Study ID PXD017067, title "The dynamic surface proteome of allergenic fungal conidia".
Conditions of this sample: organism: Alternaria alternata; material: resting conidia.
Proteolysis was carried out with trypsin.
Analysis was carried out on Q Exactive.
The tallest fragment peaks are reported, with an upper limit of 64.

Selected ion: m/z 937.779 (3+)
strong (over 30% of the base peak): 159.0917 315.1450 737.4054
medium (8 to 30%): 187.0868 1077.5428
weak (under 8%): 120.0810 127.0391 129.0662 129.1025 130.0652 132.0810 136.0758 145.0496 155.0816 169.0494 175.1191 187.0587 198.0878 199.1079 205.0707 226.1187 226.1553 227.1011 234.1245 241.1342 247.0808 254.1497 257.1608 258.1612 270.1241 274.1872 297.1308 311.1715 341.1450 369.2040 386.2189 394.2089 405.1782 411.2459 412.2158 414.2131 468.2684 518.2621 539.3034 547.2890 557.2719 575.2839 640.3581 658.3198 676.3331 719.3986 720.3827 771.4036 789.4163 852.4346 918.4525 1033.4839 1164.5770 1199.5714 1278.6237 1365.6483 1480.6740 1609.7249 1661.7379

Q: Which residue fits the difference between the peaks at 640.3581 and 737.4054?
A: Observed difference: 97.0473. Matching residue: proline (P). Residue mass: 97.0528.

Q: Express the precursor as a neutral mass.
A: 2810.315 Da, found by subtracting 1.00728 from the m/z and multiplying the difference by 3.

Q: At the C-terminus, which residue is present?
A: It is arginine (R).

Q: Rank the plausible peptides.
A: GAWVPGVGTYTIEDSNSPQDPTAGHVR, 99%

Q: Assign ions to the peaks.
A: 175.1191 -> y1+, 274.1872 -> y2+, 411.2459 -> y3+, 468.2684 -> y4+, 539.3034 -> y5+, 640.3581 -> y6+, 737.4054 -> y7+, 369.2040 -> y7++, 852.4346 -> y8+, 1077.5428 -> y10+, 1164.5770 -> y11+, 1278.6237 -> y12+, 1365.6483 -> y13+, 1480.6740 -> y14+, 1609.7249 -> y15+, 1199.5714 -> y23++, 129.0662 -> b2+, 315.1450 -> b3+, 414.2131 -> b4+, 257.1608 -> y2-NH3+, 719.3986 -> y7-H2O+, 720.3827 -> y7-NH3+, 297.1308 -> b3-H2O+, 386.2189 -> a4+, 155.0816 -> PG internal, 199.1079 -> PT internal, 226.1187 -> PQ internal, 254.1497 -> VPG internal, 311.1715 -> PGVG internal, 341.1450 -> PQD internal, 412.2158 -> PGVGT internal, 575.2839 -> PGVGTY internal, 136.0758 -> imm. Y, 159.0917 -> imm. W

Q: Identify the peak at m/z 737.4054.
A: The peak at m/z 737.4054 is the ion y7+, which here means the last 7 residues (PTAGHVR), charge 1+.

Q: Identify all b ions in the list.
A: b2, b3 and b4.

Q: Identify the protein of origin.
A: P-type Na(+) transporter (AA0117_g12531, A0A177E3K5, Alternaria alternata), residues 377 to 403.

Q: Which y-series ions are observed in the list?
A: y1, y2, y3, y4, y5, y6, y7, y8, y10, y11, y12, y13, y14, y15 and y23.